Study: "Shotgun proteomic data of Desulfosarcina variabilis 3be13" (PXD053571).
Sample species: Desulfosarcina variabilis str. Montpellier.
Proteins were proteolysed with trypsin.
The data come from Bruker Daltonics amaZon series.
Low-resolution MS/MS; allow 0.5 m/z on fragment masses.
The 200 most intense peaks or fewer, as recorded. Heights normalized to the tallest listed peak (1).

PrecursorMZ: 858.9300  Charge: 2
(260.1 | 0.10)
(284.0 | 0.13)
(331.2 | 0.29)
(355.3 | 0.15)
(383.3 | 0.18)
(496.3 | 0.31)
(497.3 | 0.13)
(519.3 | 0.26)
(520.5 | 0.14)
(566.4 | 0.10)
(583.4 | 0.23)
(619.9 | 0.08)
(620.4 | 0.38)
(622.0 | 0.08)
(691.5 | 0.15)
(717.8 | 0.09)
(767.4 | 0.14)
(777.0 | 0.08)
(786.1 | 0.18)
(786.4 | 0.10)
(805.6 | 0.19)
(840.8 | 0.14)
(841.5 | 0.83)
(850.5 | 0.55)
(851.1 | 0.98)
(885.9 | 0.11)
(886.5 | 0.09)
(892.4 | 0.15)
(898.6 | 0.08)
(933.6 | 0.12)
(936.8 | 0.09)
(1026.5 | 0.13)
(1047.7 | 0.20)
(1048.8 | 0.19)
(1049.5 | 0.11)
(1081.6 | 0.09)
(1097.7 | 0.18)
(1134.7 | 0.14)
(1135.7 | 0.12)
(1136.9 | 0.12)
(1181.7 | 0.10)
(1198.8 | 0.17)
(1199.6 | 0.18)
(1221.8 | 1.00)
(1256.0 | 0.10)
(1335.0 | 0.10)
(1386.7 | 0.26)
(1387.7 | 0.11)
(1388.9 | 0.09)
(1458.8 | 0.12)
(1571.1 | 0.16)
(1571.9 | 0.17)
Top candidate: PADVISSNQNATGMALK
ID confidence: 99%
Modifications: none | Formula: C71H121N21O26S | Calculated mass: 1715.8512 Da | Precursor mass error: -3.4 ppm | Intensity explained: 54% | Bonds covered: 13 of 16 | Source protein: Heterodisulfide reductase subunit A (DSCO28_47920, A0A5K7ZVP1) | Position in protein: 401-417 | Measured neutral mass: 1715.845 Da | Residues whose order the peaks leave open: P1-D3, G13-M14
Assigned peaks: {"1221.8": "y12", "620.4": "y6", "496.3": "b5", "331.2": "y3", "519.3": "y5", "1386.7": "b14", "583.4": "b6", "1047.7": "y10", "805.6": "y8", "1097.7": "b11", "383.3": "b4", "1198.8": "b12", "1571.9": "b16 isotope", "1571.1": "b16", "355.3": "a4", "691.5": "y7", "1134.7": "y11", "767.4": "b8-NH3", "284.0": "b3", "1026.5": "b10", "497.3": "b5 isotope", "1135.7": "y11 isotope", "933.6": "y9", "1387.7": "b14 isotope", "1181.7": "b12-NH3", "260.1": "y2", "1335.0": "y13", "717.8": "y14++"}